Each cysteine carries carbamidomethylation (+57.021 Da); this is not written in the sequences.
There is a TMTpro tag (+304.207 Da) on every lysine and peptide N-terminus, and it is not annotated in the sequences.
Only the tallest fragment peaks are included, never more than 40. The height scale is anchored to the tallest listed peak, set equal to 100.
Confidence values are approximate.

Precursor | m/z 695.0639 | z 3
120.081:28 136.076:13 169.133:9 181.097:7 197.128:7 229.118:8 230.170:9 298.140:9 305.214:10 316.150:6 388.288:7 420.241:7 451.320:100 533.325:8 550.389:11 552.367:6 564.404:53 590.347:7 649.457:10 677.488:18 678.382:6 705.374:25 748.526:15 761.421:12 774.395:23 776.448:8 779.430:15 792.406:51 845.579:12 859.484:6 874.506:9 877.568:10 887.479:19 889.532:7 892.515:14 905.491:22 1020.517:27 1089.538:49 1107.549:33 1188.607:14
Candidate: DLGDSLDSVEALLK (confidence 0.99)
Modifications: only the fixed ones
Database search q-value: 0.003
Neutral mass: 2082.170 Da
Order not shown by the fragments: none
Fragment matches: 229.118 [int. LD] | 298.140 [int. DSL-H2O] | 305.214 [intact tag] | 316.150 [int. DSL] | 420.241 [b1] | 451.320 [y1] | 533.325 [b2] | 564.404 [y2] | 590.347 [b3] | 677.488 [y3] | 705.374 [b4] | 748.526 [y4] | 774.395 [b5-H2O] | 792.406 [b5] | 877.568 [y5] | 887.479 [b6-H2O] | 905.491 [b6] | 1020.517 [b7] | 1089.538 [b8-H2O] | 1107.549 [b8] | 1188.607 [b9-H2O]

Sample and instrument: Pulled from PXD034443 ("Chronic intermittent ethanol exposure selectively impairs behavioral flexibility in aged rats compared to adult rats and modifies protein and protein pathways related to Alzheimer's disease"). The biological source of the sample is Rattus norvegicus. Sample details: material: hippocampus; time: young adult (8 weeks old at start); tmt mix: ethanol gavage and water gavage rats; fraction: 22. The protein sample was treated with trypsin for digestion. Data were collected on Q Exactive HF.